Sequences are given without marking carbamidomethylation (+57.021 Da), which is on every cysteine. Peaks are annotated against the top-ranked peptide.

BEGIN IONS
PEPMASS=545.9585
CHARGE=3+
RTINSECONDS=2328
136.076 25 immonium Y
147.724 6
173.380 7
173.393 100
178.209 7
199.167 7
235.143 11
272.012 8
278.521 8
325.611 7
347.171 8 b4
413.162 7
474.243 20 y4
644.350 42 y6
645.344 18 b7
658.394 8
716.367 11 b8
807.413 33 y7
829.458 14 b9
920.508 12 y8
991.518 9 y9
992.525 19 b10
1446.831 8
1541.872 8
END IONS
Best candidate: GAFAQAVALYVANGQR, good
Precursor mass error: +0.5 ppm | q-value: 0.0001 | Source protein: Carnitine operon protein CaiE (caiE, A0A0D8FUE9) | Order taken from the database: G1-A4, Q5-V7, V11-A12, N13-R16

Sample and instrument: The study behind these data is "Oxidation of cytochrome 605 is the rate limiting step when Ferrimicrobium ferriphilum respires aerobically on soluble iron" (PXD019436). Species sampled: Ferrimicrobium acidiphilum DSM 19497. Digest: trypsin. The measurements used Orbitrap Fusion as the mass spectrometer and HCD for fragmentation.